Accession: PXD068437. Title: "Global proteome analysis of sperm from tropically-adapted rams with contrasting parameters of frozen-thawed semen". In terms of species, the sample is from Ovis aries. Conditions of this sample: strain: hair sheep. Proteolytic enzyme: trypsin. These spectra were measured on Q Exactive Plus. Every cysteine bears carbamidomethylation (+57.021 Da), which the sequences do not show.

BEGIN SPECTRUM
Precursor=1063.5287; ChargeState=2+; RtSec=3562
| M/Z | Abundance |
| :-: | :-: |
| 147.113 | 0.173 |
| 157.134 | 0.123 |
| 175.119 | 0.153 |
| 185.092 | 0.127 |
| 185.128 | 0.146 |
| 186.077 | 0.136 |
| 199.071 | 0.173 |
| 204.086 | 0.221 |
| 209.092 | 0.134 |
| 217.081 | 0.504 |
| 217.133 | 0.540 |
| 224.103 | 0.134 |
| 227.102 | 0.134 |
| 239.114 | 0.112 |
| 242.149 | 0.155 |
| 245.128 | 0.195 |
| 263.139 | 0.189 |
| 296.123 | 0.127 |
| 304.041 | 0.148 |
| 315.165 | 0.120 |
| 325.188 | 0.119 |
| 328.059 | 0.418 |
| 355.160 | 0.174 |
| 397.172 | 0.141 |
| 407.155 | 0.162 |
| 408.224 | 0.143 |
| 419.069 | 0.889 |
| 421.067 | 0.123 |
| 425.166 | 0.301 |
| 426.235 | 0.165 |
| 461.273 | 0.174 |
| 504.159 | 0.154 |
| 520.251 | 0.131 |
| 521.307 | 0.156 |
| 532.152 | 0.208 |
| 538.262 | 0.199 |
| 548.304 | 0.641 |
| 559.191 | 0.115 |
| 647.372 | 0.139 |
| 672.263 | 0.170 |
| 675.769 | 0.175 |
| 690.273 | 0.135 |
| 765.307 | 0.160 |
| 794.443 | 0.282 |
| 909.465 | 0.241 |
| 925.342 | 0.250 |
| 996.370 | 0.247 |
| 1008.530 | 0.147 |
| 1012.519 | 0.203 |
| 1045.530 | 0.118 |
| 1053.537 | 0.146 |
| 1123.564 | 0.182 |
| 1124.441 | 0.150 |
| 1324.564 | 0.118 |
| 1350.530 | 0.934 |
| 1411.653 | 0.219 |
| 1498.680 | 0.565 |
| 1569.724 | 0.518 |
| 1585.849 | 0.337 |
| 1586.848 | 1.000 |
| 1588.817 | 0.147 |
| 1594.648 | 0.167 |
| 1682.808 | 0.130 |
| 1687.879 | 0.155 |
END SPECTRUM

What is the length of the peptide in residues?
Number of residues: 20.

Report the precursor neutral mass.
Result 2125.043 Da; calc: (m/z − 1.00728) × 2.

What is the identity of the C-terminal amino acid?
It is lysine (K).

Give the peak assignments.
y1+ at 147.113; a2+ at 157.134; b2+ at 185.128; b3+ at 242.149; internal SQV at 315.165; b4-H2O+ at 325.188; b5-H2O+ at 426.235; y4+ at 461.273; y5+ at 548.304; y6+ at 647.372; y7+ at 794.443; y8+ at 909.465; y9+ at 1008.530; y10+ at 1123.564; y12+ at 1411.653; y13+ at 1498.680; y14+ at 1569.724; y15+ at 1682.808

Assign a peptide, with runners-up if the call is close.
ALGTTLASCQDVDFVSSQVK 0.99

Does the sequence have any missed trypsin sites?
Missed cleavages: none.